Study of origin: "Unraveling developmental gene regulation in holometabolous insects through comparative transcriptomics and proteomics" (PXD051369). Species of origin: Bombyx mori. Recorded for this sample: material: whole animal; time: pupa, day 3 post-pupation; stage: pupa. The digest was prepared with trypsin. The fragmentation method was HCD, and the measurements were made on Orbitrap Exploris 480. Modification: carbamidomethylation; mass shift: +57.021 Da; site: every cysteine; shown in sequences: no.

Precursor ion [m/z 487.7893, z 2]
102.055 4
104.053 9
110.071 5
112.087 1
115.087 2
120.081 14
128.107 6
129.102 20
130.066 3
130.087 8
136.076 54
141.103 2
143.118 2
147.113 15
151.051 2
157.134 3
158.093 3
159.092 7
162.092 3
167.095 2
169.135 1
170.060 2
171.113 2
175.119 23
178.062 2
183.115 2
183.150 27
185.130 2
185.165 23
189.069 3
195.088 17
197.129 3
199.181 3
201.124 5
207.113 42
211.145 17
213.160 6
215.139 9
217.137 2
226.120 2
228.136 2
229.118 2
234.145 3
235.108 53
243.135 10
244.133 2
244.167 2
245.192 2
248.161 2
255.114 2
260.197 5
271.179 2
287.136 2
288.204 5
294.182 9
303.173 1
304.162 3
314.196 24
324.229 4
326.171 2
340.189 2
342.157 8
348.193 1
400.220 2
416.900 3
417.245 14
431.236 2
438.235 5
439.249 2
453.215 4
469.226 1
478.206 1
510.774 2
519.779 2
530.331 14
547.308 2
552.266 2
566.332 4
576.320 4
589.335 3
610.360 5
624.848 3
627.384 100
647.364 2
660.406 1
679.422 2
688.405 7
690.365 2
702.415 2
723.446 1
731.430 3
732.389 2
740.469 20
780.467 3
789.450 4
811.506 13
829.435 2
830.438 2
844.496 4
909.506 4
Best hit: YALPLIER [high]
Mods: none; Molecular formula: C46H75N11O12; Theoretical neutral mass: 973.5597 Da; Explained intensity: 60%; Backbone bonds with an ion: 7 of 7; Order taken from the database: none
Fragment annotation: 175.119: y(1)+; 304.162: y(2)+; 417.245: y(3)+; 530.331: y(4)+; 627.384: y(5)+; 314.196: y(5)++; 740.469: y(6)+; 811.506: y(7)+; 235.108: b(2)+; 348.193: b(3)+; 158.093: y(1)-NH3+; 287.136: y(2)-NH3+; 400.220: y(3)-NH3+; 610.360: y(5)-NH3+; 723.446: y(6)-NH3+; 207.113: a(2)+; 157.134: internal AL-CO; 183.150: internal LP-CO; 185.130: internal AL; 211.145: internal LP; 215.139: internal IE-CO; 243.135: internal IE; 324.229: internal LPL; 102.055: imm. E; 112.087: imm. R-NH3; 136.076: imm. Y